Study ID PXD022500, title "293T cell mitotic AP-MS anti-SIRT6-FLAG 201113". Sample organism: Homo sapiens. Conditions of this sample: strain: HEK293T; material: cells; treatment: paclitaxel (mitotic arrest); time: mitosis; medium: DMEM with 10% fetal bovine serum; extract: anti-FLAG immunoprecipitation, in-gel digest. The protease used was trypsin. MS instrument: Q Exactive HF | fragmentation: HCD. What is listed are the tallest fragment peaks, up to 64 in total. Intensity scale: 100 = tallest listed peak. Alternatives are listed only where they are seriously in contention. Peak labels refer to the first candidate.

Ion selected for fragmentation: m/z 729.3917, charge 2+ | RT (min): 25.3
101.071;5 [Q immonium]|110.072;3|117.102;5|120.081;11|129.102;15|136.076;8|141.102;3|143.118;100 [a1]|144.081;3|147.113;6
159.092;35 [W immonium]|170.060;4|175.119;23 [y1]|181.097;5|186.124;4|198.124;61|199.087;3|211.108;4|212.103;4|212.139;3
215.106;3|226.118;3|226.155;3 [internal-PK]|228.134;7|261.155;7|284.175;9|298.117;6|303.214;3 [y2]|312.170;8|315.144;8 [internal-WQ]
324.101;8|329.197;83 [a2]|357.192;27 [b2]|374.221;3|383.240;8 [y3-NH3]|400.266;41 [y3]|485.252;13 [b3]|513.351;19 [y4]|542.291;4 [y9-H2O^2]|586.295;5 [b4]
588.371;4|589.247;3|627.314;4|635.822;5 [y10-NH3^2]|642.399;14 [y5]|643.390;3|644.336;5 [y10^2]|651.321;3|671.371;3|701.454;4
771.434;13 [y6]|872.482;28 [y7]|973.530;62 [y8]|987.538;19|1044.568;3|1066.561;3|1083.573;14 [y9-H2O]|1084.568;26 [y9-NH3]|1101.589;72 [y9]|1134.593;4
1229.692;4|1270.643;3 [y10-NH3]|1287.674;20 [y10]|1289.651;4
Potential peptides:
1. (+57.02)-LWQTTEEIPKR | 85%
2. other | 15%
Mods: carbamidomethylation on the N-terminus
Share of listed intensity explained: 71%
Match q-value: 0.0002
Organism: Homo sapiens
Observed mass: 1456.769 Da
Residues the ladder does not order: none